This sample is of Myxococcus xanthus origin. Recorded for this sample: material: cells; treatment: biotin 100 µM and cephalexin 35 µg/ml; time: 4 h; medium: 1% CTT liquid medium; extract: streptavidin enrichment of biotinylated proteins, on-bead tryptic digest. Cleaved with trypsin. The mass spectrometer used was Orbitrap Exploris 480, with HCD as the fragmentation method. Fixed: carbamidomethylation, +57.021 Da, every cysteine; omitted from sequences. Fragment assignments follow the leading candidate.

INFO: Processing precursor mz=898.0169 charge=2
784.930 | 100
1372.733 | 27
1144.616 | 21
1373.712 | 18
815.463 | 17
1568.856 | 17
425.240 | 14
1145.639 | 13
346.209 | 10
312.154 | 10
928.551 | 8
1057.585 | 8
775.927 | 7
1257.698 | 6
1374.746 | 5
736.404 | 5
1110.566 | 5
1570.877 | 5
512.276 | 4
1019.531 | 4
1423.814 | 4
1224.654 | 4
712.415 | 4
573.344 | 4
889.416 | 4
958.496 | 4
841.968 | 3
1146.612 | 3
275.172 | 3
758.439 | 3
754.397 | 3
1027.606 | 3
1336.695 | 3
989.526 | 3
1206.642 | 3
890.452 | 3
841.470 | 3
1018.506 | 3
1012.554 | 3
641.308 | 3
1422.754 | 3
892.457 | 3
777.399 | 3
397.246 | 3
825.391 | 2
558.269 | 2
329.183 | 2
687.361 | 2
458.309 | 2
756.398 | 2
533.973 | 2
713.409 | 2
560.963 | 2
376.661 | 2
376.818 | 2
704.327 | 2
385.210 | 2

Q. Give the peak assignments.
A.
y2 +QK 275.17
y3 +A 346.21
y7 758.44
y8 +G 815.46
y9 +L 928.55
y10 +E 1057.59
y11 +S 1144.62
y12 +L 1257.70
y13 +N[+0.9840] 1372.73
y14^2 +V 736.40
y15 +P 1568.86
y15^2 784.93
y16^2 +I 841.47
y3-17 329.18
y15-18^2 775.93
internal PVN[+0.9840] 312.15
internal IPVN[+0.9840] 425.24
internal PVN[+0.9840]LS 512.28
y16^2+i 841.97

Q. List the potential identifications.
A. IIPVN[+0.9840]LSELGGELIAQK
ID confidence: almost certain
Lower-ranked matches: nothing close

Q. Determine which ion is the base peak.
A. m/z 784.930, ion y15^2, the last 15 residues (PVNLSELGGELIAQK), charge 2+.